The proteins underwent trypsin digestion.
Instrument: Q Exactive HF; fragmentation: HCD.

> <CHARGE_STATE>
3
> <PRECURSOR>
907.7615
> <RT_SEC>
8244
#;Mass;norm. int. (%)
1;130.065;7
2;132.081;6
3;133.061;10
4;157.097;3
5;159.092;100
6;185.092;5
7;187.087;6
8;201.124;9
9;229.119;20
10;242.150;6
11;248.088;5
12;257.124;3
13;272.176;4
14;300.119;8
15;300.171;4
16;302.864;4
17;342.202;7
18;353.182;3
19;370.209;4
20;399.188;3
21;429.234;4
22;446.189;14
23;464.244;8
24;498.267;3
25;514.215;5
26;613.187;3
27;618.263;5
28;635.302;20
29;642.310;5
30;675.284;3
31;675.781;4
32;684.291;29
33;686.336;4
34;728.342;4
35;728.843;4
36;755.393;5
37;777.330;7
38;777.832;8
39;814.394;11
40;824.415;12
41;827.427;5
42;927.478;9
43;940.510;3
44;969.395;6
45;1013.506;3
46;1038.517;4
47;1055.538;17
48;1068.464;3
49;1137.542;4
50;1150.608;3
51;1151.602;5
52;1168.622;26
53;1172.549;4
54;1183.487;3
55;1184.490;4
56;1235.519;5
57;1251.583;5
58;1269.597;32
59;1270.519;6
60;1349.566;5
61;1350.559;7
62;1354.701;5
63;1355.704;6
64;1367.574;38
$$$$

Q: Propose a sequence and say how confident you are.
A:
1. VELSEQQLQLWPSDVDKLS[+79.9663]PTDN, probability 99%

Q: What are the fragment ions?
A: 133.06 y1+; 157.10 internal PS-CO; 159.09 immonium W; 185.09 internal PS; 201.12 a2+; 229.12 b2+; 242.15 internal QL; 248.09 y2+; 257.12 internal QQ; 272.18 internal LW-CO; 300.12 internal PSD; 300.17 internal LW; 342.20 b3+; 370.21 internal QQL; 399.19 internal PSDV; 429.23 b4+; 446.19 y4+; 498.27 internal QQLQ; 514.22 internal PSDVD; 613.19 y5+; 635.30 y12-H3PO4++; 642.31 internal PSDVDK; 675.28 y12-H2O++; 675.78 y12-NH3++; 684.29 y12++; 686.34 b6+; 728.34 y13-H3PO4++; 728.84 y13-H3PO4++ M+1; 777.33 y13++; 777.83 y13++ M+1; 814.39 b7+; 927.48 b8+; 969.40 y8+; 1038.52 b9-NH3+; 1055.54 b9+; 1068.46 y9+; 1150.61 b10-H2O+; 1151.60 b10-NH3+; 1168.62 b10+; 1172.55 y11-H3PO4+; 1183.49 y10+; 1184.49 y10+ M+1; 1269.60 y12-H3PO4+; 1270.52 y11+; 1349.57 y12-H2O+; 1350.56 y12-NH3+; 1354.70 b11+; 1355.70 b11+ M+1; 1367.57 y12+

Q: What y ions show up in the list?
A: y1, y2, y4, y5, y8, y9, y10, y11, y12 and y13.

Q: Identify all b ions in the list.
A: b2, b3, b4, b6, b7, b8, b9, b10 and b11.